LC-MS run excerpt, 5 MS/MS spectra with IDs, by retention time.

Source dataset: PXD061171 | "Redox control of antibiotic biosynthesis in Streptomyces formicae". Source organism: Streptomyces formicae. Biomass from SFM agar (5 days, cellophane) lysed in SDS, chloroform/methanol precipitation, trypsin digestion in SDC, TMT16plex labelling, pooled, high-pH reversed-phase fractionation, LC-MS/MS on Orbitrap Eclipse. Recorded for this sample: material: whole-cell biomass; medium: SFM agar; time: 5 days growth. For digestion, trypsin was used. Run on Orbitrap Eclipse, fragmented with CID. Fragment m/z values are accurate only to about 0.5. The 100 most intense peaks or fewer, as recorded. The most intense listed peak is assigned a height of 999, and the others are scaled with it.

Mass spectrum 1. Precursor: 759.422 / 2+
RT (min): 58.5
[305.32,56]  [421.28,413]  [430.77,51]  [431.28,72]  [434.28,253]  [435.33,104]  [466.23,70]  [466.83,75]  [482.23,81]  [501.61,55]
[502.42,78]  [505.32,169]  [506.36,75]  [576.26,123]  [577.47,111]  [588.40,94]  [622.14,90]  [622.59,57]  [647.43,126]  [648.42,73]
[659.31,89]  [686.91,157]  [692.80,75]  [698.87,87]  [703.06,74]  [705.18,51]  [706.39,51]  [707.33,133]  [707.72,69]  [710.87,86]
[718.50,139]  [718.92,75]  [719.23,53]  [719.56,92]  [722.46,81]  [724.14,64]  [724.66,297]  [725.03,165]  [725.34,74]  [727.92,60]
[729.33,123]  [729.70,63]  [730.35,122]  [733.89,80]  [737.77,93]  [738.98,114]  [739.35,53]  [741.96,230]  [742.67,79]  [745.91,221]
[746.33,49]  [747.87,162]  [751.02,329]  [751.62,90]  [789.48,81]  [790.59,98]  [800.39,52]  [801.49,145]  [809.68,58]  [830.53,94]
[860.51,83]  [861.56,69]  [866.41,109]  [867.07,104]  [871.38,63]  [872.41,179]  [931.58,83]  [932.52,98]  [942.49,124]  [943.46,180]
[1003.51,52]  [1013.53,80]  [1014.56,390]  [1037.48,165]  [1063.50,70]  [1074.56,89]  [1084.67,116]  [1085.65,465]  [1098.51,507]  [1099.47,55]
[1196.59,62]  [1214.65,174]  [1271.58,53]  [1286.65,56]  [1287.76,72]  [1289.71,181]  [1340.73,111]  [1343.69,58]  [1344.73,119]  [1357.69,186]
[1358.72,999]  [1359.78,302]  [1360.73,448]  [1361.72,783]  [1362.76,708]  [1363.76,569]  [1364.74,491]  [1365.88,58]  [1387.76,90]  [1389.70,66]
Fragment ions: 434.28 = b1+, 505.32 = b2+, 718.50 = b5+, 647.43 = b4+, 942.49 = y11+, 729.33 = y8+, 576.26 = b3+, 1084.67 = y13+, 860.51 = b7+, 931.58 = b8+, 789.48 = b6+, 1013.53 = y12+, 506.36 = b2+ isotope, 871.38 = y10+, 1343.69 = b13+, 800.39 = y9+
Best hit: (tmtpro)-EAAAAAAAAAQAAR
Est. probability: 0.90
Monoisotopic mass: 1516.8282 Da; Cleavages seen: 9 of 13; Protein match: CHAD domain-containing protein (KY5_3807, A0A291QBJ0); Position in protein: 324-337; Species: Streptomyces formicae

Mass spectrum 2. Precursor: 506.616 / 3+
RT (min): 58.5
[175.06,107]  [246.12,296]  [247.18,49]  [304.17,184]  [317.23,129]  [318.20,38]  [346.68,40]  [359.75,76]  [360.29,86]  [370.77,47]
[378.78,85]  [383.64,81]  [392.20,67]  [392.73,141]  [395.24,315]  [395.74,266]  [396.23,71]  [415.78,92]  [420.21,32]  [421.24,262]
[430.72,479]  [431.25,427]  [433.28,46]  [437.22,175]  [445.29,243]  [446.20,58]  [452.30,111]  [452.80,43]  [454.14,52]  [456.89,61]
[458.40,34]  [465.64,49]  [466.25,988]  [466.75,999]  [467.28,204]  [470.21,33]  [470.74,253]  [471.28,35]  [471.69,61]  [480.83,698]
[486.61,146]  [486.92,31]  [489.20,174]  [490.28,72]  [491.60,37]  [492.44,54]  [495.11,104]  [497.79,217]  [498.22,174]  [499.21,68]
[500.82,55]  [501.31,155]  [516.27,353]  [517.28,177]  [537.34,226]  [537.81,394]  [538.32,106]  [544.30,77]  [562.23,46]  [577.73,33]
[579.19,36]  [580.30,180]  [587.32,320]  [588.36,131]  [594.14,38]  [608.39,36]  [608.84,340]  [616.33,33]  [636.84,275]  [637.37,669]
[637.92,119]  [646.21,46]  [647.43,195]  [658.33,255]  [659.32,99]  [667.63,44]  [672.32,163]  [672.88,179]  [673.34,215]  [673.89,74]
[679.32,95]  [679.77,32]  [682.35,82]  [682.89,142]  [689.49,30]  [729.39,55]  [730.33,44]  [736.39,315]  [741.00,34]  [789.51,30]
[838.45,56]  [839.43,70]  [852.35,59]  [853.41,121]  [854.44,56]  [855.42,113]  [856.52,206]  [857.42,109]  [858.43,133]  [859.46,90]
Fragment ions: 466.75 = b8++, 430.72 = b7++, 516.27 = y5+, 587.32 = y6+, 395.24 = b6++, 246.12 = y2+, 636.84 = b12++, 658.33 = y7+, 445.29 = y4+, 537.34 = b10++, 647.43 = b4+, 672.32 = b13++, 588.36 = y6+ isotope, 317.23 = y3+, 175.06 = y1+, 659.32 = y7+ isotope, 446.20 = y4+ isotope, 729.39 = y8+, 789.51 = b6+
Best hit: (tmtpro)-EAAAAAAAAAQAAR
Est. probability: 0.90
Monoisotopic mass: 1516.8282 Da; Cleavages seen: 9 of 13; Protein match: CHAD domain-containing protein (KY5_3807, A0A291QBJ0); Position in protein: 324-337; Species: Streptomyces formicae

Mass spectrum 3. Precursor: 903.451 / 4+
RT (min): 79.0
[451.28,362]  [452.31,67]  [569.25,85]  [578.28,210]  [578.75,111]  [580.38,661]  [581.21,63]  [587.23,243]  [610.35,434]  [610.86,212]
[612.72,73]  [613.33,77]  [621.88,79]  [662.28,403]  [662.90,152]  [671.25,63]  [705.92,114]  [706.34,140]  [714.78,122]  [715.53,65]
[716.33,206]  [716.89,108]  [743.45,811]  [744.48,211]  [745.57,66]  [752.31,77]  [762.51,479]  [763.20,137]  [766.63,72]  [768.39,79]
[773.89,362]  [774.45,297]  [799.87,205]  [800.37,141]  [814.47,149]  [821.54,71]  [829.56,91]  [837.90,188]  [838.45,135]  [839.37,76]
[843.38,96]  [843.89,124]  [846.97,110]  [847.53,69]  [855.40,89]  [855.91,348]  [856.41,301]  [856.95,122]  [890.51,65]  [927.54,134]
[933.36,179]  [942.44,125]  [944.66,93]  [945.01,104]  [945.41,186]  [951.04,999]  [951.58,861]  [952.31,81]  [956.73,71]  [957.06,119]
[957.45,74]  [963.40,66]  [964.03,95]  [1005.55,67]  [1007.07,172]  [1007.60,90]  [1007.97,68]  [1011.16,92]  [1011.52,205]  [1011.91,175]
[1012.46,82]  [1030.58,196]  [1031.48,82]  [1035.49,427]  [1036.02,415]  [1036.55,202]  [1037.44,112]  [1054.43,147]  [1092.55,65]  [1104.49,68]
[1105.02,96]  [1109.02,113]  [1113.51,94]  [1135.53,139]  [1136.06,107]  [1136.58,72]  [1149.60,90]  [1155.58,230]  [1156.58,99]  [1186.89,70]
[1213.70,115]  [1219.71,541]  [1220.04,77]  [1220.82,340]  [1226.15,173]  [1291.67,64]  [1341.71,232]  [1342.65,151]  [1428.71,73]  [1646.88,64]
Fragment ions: 951.04 = b17++, 743.45 = y3+, 580.38 = y2+, 1219.71 = y21-H2O++, 1035.49 = y17++, 451.28 = y1+, 855.91 = y13++, 1341.71 = b11+, 1155.58 = b9+, 744.48 = y3+ isotope, 1030.58 = y6+, 1007.07 = y16++, 1342.65 = b11+ isotope, 814.47 = y4+, 1135.53 = y19++, 843.89 = b15++, 1156.58 = b9+ isotope, 1113.51 = b20++, 1031.48 = y6+ isotope, 752.31 = b5+, 1428.71 = b12+, 1104.49 = b20-H2O++, 452.31 = y1+ isotope, 963.40 = y15++, 1092.55 = y18++, 581.21 = y2+ isotope
Best hit: (tmtpro)-GFDGASC(cam)GVSVSIGSQSPDIAQGVDTAYEK(tmtpro)
Est. probability: 0.99
Monoisotopic mass: 3609.7754 Da; Cleavages seen: 14 of 29; Protein match: S-adenosylmethionine synthase (metK, A0A291Q450); Position in protein: 84-113; Species: Streptomyces formicae

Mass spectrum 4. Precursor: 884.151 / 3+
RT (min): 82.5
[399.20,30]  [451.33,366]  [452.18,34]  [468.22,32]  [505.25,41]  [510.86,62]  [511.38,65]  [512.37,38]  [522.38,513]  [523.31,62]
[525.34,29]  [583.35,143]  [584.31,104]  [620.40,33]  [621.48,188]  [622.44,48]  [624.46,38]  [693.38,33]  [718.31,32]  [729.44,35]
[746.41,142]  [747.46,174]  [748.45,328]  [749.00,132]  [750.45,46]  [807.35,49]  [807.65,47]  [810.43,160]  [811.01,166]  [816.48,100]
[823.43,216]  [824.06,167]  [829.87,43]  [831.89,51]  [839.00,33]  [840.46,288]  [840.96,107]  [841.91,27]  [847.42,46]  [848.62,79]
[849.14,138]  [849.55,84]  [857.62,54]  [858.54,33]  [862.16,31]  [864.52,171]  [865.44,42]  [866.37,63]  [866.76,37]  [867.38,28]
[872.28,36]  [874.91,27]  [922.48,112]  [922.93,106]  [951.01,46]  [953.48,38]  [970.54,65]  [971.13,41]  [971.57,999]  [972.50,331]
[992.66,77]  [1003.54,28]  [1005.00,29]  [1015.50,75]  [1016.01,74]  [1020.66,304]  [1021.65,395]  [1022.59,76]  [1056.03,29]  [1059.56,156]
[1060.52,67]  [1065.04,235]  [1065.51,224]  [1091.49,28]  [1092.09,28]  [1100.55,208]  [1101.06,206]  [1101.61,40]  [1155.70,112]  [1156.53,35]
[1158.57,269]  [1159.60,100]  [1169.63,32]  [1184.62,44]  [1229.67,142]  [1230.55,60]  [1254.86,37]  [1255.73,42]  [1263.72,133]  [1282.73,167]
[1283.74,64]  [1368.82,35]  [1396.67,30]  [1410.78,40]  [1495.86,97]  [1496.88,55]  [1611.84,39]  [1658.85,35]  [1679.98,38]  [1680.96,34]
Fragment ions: 971.57 = b6+, 522.38 = y2+, 451.33 = y1+, 972.50 = b6+ isotope, 748.45 = b11++, 1065.04 = b17++, 1100.55 = b18++, 621.48 = y3+, 864.52 = y6+, 1282.73 = b9+, 1155.70 = y8+, 922.48 = b14++, 840.96 = y13++, 1495.86 = b11+, 992.66 = y7+, 1015.50 = b16++, 1283.74 = b9+ isotope, 523.31 = y2+ isotope, 1496.88 = b11+ isotope, 622.44 = y3+ isotope, 807.65 = y5+, 750.45 = y4+, 951.01 = b15++, 865.44 = y6+ isotope, 953.48 = b6-H2O+, 624.46 = b3+, 1679.98 = y13+, 1254.86 = y9+, 1368.82 = y10+, 1658.85 = b12+, 1156.53 = y8+ isotope, 1680.96 = y13+ isotope, 452.18 = y1+ isotope, 468.22 = b1+, 1169.63 = b8+, 1396.67 = b10+, 525.34 = b2+
Best hit: (tmtpro)-YGVM(ox)SIPTLNVYQGGEVAK(tmtpro)
Est. probability: 0.99
Monoisotopic mass: 2649.4333 Da; Cleavages seen: 15 of 18; Protein match: Thioredoxin (KY5_4054, A0A291QBS1); Position in protein: 71-89; Species: Streptomyces formicae

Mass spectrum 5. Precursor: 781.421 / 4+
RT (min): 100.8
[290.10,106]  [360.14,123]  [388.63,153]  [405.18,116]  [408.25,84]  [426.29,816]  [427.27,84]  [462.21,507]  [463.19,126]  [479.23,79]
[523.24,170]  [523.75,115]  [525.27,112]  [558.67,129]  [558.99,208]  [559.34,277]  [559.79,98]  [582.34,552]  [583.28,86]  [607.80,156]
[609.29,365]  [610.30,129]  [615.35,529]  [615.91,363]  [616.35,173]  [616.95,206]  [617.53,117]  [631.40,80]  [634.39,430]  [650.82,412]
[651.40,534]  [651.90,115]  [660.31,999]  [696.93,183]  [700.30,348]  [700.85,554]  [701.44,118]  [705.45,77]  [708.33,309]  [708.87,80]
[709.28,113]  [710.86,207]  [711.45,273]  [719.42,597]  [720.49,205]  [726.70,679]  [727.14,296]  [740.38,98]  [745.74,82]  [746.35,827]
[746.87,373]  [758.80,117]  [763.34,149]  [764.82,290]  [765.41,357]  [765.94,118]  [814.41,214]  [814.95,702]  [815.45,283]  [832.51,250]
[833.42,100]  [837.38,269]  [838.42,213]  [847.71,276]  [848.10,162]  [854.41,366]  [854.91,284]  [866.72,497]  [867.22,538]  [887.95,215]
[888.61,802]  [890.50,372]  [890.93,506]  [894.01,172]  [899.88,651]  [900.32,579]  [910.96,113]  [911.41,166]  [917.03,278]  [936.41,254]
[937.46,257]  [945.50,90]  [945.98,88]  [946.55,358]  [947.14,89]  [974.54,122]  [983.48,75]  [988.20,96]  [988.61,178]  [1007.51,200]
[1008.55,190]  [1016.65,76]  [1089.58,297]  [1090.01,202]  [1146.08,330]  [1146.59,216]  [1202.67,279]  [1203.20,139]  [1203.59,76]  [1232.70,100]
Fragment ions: 746.35 = b10++, 426.29 = y4+, 899.88 = b22+++, 719.42 = y7+, 582.34 = y6+, 854.41 = b12++, 1146.08 = b18++, 708.33 = y14++, 1089.58 = b17++, 1202.67 = b19++, 832.51 = y8+, 720.49 = y7+ isotope, 910.96 = b13++, 525.27 = y5+, 1232.70 = b8+, 833.42 = y8+ isotope, 945.50 = y9+, 945.98 = y18++, 583.28 = y6+ isotope, 427.27 = y4+ isotope, 631.40 = y18+++, 1016.65 = y10+
Best hit: (tmtpro)-ERADEITLC(cam)VSELATNALLHGVPPGR
Est. probability: 0.99
Monoisotopic mass: 3121.6515 Da; Cleavages seen: 11 of 25; Protein match: Serine phosphatase RsbU, regulator of sigma subunit (KY5_6159, A0A291QI28); Position in protein: 19-44; Species: Streptomyces formicae